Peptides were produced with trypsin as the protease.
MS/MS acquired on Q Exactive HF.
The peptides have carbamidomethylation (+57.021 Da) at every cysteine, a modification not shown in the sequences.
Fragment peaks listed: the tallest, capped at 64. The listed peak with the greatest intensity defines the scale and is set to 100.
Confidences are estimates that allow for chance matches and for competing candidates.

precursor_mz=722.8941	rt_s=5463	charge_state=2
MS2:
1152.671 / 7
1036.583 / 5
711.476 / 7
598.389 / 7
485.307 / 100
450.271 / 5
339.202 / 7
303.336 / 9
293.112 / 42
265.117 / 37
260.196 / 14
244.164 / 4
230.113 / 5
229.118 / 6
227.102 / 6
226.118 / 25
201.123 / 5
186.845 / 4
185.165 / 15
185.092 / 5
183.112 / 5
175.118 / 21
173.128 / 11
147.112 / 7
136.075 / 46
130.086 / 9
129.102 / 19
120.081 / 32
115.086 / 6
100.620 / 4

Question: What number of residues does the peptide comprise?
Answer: Number of residues: 12.

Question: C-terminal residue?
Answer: Lysine, symbol K.

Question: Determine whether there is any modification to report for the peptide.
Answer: Nope.

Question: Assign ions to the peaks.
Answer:
147.11 → y1
260.20 → y2
485.31 → y4
598.39 → y5
711.48 → y6
1152.67 → y10
293.11 → b2
129.10 → y1-H2O
130.09 → y1-NH3
1036.58 → y9-NH3
265.12 → a2
201.12 → internal EV-CO
226.12 → internal PQ
229.12 → internal EV
339.20 → internal LPQ
136.08 → immonium Y

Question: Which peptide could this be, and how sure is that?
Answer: YEVNNNLLPQIK [near certain]

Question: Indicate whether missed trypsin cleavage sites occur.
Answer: No, none.

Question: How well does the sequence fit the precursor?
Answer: The error is +1.0 ppm relative to the theoretical m/z of 722.8934.